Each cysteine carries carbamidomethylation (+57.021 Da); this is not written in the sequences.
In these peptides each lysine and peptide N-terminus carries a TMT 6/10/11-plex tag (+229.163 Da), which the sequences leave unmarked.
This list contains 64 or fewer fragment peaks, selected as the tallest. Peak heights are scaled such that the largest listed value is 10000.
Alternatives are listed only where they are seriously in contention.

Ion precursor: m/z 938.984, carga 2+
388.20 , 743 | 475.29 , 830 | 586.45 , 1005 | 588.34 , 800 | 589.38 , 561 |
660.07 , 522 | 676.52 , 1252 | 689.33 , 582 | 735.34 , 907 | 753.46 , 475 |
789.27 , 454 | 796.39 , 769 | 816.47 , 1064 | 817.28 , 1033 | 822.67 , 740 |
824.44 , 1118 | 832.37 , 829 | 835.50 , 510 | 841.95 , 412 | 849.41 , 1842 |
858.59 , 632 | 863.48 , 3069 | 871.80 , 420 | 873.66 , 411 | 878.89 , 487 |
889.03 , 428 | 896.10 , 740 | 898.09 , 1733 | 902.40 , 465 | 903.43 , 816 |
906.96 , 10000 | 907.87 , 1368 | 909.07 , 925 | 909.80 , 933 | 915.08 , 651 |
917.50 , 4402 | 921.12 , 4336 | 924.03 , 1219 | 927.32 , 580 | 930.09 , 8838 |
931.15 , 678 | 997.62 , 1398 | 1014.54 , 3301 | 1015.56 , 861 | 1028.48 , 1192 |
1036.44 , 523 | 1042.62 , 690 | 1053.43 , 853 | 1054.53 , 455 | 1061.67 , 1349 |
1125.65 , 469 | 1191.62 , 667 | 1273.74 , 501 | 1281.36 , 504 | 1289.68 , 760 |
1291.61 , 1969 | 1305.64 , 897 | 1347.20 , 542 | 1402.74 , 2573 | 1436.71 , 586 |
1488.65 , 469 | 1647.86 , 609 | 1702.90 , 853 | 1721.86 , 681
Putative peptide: ASSPYQPTTEPVSQR (0.99)
PTMs: only the fixed ones
Monoisotopic mass: 1875.9529 Da
Intensity explained: 41%
Bonds covered: 9 of 14
Species: Mus musculus
Cleavage: one end was not made by the enzyme
Residues the ladder does not order: A1-S2, T9-E10, P11-Q14
Ions assigned: 586.45 = y5, 816.47 = y7, 917.50 = y8, 1014.54 = y9, 1305.64 = y11, 1402.74 = y12, 388.20 = b2, 475.29 = b3, 735.34 = b5, 863.48 = b6, 1061.67 = b8, 1291.61 = b10, 1702.90 = b14, 1125.65 = y10-NH3, 1273.74 = b10-H2O, 835.50 = a6, 930.09 = parent-H2O 2+, 1015.56 = y9 isotope

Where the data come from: Sample species: Mus musculus. Sample conditions: strain: NIH3T3; material: cell lysate; extract: biotinylated 20(S)-hydroxycholesterol probe pulldown; method: TMT6plex labelling, real-time search. The digesting enzyme was trypsin. Ions fragmented via CID. Fragment tolerance: 0.5 m/z.